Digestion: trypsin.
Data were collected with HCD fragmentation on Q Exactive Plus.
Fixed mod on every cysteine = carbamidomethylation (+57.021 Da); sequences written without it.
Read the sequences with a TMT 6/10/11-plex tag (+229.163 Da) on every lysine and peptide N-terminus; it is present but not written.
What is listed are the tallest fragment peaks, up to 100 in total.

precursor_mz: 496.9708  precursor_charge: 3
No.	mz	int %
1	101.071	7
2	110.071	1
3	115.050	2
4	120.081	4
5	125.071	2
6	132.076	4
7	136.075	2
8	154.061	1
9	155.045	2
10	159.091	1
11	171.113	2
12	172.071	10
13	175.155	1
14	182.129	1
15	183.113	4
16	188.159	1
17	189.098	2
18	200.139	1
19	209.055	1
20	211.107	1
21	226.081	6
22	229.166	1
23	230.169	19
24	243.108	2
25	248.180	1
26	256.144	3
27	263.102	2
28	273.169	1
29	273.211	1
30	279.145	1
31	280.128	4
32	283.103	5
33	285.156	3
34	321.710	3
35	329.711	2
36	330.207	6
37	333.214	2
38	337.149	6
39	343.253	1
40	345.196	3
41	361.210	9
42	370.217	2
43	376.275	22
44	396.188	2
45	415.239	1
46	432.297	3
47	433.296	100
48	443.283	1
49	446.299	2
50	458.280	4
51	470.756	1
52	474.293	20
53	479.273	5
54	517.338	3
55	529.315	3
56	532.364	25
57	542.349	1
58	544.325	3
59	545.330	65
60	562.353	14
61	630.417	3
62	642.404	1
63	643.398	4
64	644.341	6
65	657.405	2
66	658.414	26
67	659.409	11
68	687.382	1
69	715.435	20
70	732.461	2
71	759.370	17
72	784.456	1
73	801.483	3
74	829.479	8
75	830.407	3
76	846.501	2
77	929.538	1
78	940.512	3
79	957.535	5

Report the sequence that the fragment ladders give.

Neutral mass 1487.891 Da (precursor m/z 496.9708, 3+).

y series, C-terminal end first, starting from the mass of water plus a proton (19.018):
y1 376.275: +357.257 = K(+229.16)
y2 433.296: +57.021 = G
y3 532.364: +99.068 = V
The gap from the last y ion to the whole peptide (MH+) is 956.53, which corresponds to an unassigned stretch

The b series is read from the N-terminus and starts from a proton (1.007):
b1 361.210: +360.203 = M with the terminal +229.16
b2 474.293: +113.083 = L/I
b3 545.330: +71.037 = A
b4 658.414: +113.084 = L/I
b5 715.435: +57.021 = G
b6 829.479: +114.044 = N
b7 957.535: +128.056 = Q
Delta (MH+ - H2O - last b): 513.35 = a gap, perhaps K(+229.16) + R

Match: MLALGNQVGK, calculated mass 1487.890 Da. The steps do not tell L from I, so the letters chosen there are not shown by the ladders.

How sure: 99%
Annotated peaks: {"y2": 433.296, "b3": 545.330, "b4": 658.414, "y3": 532.364, "y1": 376.275, "b2": 474.293, "b5": 715.435, "whole tag": 230.169, "internal GN": 172.071, "b1": 361.210, "b6": 829.479, "imm(Q)": 101.071, "b7": 957.535, "y4-NH3": 643.398, "internal LGN": 285.156, "b7-NH3": 940.512, "a6": 801.483, "a3": 517.338, "a4": 630.417, "internal LG": 171.113, "a1": 333.214, "a2": 446.299, "internal NQ": 243.108, "a7": 929.538}
Likely also present: DLADDAPWK [z=3] - b2 458.280, b3 529.315, y2 562.353, b4 644.341, y3 659.409, b5 759.370, b6 830.407